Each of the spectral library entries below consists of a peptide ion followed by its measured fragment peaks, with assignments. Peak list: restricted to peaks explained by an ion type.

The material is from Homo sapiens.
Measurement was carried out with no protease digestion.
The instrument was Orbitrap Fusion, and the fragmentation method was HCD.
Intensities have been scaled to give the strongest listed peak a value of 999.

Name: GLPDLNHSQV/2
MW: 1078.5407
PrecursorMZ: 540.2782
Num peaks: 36
84.044 26 immonium Q-NH3
86.096 225 immonium L/I
101.071 26 immonium Q
110.071 118 immonium H
118.086 33 y1
143.118 305 a2
171.113 106 b2
185.092 37 internal PD-CO
213.087 87 internal PD
216.098 24 internal SQ
225.098 23 internal HS
228.135 27 y2-H2O
229.118 30 y2-NH3
252.109 32 internal NH
326.171 18 internal LPD
440.214 32 internal PDLN
446.219 31 y8-H2O 2+
446.713 58 y8-NH3 2+
452.226 41 y4-H2O
455.225 999 y8 2+
470.236 34 y4
480.220 17 internal DLNH
481.739 66 b9 2+
531.273 18 precursor-H2O 2+
531.769 27 precursor-NH3 2+
567.253 26 y5-NH3
577.274 48 internal PDLNH
584.279 39 y5
664.305 41 internal PDLNHS
697.363 43 y6
795.364 19 y7-NH3
812.389 78 y7
891.429 15 y8-H2O
892.416 22 y8-NH3
909.441 232 y8
962.471 15 b9
Assignment confidence: near certain, 99%

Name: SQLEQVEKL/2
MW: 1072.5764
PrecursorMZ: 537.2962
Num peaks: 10
84.044 170 immonium E-H2O
84.081 246 immonium K-NH3
86.096 999 immonium L/I
101.071 90 immonium Q
132.102 189 y1
216.098 338 b2
260.197 107 y2
471.749 109 b8 2+
745.408 126 y6
858.492 330 y7
Assignment confidence: very likely, 90%